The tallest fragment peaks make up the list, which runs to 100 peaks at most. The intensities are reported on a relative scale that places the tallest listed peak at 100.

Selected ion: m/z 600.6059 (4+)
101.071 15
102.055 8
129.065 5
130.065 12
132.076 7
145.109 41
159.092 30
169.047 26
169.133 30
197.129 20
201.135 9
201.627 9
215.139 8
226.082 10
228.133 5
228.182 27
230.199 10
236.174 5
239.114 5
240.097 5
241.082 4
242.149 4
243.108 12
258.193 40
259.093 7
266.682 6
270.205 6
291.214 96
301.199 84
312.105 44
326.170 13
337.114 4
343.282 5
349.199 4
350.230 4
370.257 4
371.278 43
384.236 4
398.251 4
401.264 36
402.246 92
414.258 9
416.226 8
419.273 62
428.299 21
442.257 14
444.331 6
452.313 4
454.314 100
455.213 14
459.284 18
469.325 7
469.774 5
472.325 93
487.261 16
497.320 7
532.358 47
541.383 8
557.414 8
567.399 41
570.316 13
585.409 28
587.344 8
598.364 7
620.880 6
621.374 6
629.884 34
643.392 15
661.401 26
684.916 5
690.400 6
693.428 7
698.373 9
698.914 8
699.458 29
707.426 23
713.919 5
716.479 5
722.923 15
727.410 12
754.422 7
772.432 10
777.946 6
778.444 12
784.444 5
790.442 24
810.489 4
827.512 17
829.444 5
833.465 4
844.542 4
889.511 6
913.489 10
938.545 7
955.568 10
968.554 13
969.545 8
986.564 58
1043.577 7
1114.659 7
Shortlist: {"[iTRAQ4plex]-LITINQQWK[iTRAQ4plex]PVEELQK[iTRAQ4plex]": 0.99}
Modifications: an iTRAQ 4-plex tag on the N-terminus, an iTRAQ 4-plex tag on K9 and an iTRAQ 4-plex tag on K16; Elemental formula: C102[13C]9H183N26[15N]3O29; Bonds covered: 15 of 15; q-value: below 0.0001; From protein: Normal mucosa of esophagus-specific gene 1 protein (Nmes1, Q810Q5); Location: 62-77; Organism: Mus musculus; Order not shown by the fragments: none
Peak annotations:
ion	m/z
y1 +K[iTRAQ4plex]	291.214
y2 +Q	419.273
y3 +L	532.358
y3++	266.682
y4 +E	661.401
y5 +E	790.442
y6 +V	889.511
y7 +P	986.564
y8++ +K[iTRAQ4plex]	629.884
y9++ +W	722.923
b1 +[iTRAQ4plex]-L	258.193
b2 +I	371.278
b3 +T	472.325
b4 +I	585.409
b5 +N	699.458
b6 +Q	827.512
b7 +Q	955.568
b9++ +WK[iTRAQ4plex]	707.426
y2-H2O	401.264
y2-NH3	402.246
y2-NH3++	201.627
y4-H2O	643.392
y5-H2O	772.432
y7-H2O	968.554
y7-NH3	969.545
y8-H2O++	620.880
y8-NH3++	621.374
y9-H2O++	713.919
y10-H2O++	777.946
y10-NH3++	778.444
b3-H2O	454.314
b4-H2O	567.399
b6-NH3	810.489
b7-NH3	938.545
b9-NH3++	698.914
a1	230.199
a2	343.282
a3	444.331
a4	557.414
PV-CO internal	169.133
PV internal	197.129
IT internal	215.139
IN internal	228.133
EE-H2O internal	241.082
LQ internal	242.149
NQ internal	243.108
EE internal	259.093
PVE internal	326.170
K[iTRAQ4plex]P internal	370.257
PVEE internal	455.213
WK[iTRAQ4plex] internal	459.284
K[iTRAQ4plex]PV internal	469.325
QWK[iTRAQ4plex] internal	587.344
K[iTRAQ4plex]PVE internal	598.364
imm Q	101.071
imm E	102.055
imm W	159.092
cleaved tag	145.109

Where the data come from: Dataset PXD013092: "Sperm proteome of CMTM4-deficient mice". The sample is from Mus musculus. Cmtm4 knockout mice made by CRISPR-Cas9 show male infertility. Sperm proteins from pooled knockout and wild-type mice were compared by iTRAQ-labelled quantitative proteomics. Digestion enzyme: trypsin. Instrument for these spectra: Q Exactive.